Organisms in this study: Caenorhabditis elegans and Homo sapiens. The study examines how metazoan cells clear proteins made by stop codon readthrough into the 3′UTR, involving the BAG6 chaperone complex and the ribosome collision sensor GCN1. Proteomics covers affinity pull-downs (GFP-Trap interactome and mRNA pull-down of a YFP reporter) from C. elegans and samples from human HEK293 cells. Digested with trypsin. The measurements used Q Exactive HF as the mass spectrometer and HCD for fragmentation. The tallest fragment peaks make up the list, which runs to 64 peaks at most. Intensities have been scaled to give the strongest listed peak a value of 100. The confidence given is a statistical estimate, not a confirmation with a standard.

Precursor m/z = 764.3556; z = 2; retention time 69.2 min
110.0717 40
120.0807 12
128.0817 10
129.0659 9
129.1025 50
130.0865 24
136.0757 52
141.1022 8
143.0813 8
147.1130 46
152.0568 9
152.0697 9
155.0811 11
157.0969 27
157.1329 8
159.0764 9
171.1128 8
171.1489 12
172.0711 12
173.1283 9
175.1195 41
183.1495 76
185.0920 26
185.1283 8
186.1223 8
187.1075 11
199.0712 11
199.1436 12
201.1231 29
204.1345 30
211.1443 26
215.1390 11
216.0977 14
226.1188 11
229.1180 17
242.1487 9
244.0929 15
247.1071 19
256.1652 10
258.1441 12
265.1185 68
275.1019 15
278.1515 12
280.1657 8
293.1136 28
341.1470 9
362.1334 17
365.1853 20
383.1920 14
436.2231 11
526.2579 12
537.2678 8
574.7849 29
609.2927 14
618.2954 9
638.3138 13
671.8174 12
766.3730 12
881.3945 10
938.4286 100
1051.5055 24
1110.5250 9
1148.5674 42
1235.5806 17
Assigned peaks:
m/z 938.4286: y9
m/z 183.1495: PI-CO internal
m/z 265.1185: a2
m/z 136.0757: Imm-Y
m/z 129.1025: y1-H2O
m/z 147.1130: y1
m/z 1148.5674: y11
m/z 574.7849: y11 2+
m/z 293.1136: b2
m/z 157.0969: SP-CO internal
m/z 211.1443: PI internal
m/z 185.0920: SP internal
m/z 1051.5055: y10
m/z 130.0865: y1-NH3
m/z 365.1853: y3
m/z 1235.5806: y12
m/z 362.1334: b3-H2O
m/z 275.1019: b2-H2O
m/z 244.0929: DQ internal
m/z 216.0977: DQ-CO internal
m/z 383.1920: PIGD internal
m/z 609.2927: y12-H2O 2+
m/z 638.3138: y6
m/z 526.2579: y10 2+
m/z 766.3730: y7
m/z 278.1515: y2
m/z 436.2231: y4
m/z 881.3945: y8
m/z 159.0764: AS internal
m/z 618.2954: y12 2+
m/z 537.2678: y5
m/z 171.1128: IG internal
Proposed peptide: EYSPIGDQTTASMK
Certainty: almost certain
Mods: none
Theoretical neutral mass: 1526.6923 Da
Explained intensity: 66%
Bonds covered: 12 of 13
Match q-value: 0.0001
Observed mass: 1526.697 Da